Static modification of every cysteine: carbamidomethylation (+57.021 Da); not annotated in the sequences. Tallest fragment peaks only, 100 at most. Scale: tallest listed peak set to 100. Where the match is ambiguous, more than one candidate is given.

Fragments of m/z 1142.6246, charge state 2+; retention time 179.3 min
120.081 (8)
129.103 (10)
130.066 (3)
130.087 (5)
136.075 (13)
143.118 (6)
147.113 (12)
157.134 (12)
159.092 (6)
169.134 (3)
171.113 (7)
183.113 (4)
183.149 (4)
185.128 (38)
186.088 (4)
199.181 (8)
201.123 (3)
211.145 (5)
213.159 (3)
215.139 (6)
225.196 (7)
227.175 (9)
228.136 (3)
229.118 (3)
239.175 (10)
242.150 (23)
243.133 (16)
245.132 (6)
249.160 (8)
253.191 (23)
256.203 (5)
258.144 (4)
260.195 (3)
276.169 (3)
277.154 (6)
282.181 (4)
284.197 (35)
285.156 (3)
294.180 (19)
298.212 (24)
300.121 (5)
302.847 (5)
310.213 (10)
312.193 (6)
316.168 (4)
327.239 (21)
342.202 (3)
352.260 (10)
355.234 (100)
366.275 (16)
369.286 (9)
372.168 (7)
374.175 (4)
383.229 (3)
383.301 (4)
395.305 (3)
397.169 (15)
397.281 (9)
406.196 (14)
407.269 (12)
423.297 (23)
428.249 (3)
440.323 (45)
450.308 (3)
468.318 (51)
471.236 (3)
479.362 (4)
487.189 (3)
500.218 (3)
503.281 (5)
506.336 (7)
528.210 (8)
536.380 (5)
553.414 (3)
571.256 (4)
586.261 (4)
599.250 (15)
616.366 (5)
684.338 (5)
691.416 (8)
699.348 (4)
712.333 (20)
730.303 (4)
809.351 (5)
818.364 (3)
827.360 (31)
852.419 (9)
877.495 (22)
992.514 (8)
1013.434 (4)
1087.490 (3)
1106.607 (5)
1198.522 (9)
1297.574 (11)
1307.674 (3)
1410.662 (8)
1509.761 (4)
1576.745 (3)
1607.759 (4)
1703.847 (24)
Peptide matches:
1. IALLGIPPSDMAIDWGQVIFK	fairly high
Mods: none; Theoretical neutral mass: 2283.2337 Da; Error: +0.4 ppm; Matched intensity: 53%; Backbone bonds with an ion: 13 of 20; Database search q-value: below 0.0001; Measured neutral mass: 2283.235 Da
Matched peaks: 120.081 = imm(F), 129.103 = y1-H2O, 130.087 = y1-NH3, 147.113 = y1, 157.134 = a2, 159.092 = imm(W), 185.128 = b2, 276.169 = y2-H2O, 277.154 = y2-NH3, 284.197 = internal LLG, 285.156 = internal GQV, 294.180 = y2, 298.212 = b3, 300.121 = internal PSD, 316.168 = internal MAI, 355.234 = internal ALLG, 372.168 = internal WGQ, 397.169 = internal PPSD, 397.281 = internal LLGI, 407.269 = y3, 440.323 = a5, 450.308 = b5-H2O, 468.318 = b5, 471.236 = internal WGQV, 506.336 = y4, 528.210 = internal PPSDM, 599.250 = internal PPSDMA, 691.416 = y6, 852.419 = y15(2+), 877.495 = y7, 992.514 = y8, 1307.674 = y11, 1509.761 = y13, 1703.847 = y15

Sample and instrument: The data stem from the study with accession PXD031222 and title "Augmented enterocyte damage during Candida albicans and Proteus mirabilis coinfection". Organisms in this study: Candida albicans and Proteus mirabilis HI4320. The sample: strain: HI4320; medium: KBM cell culture medium; treatment: none (unconditioned medium); time: 5 h. The digestion used trypsin. The instrument used was Q Exactive HF.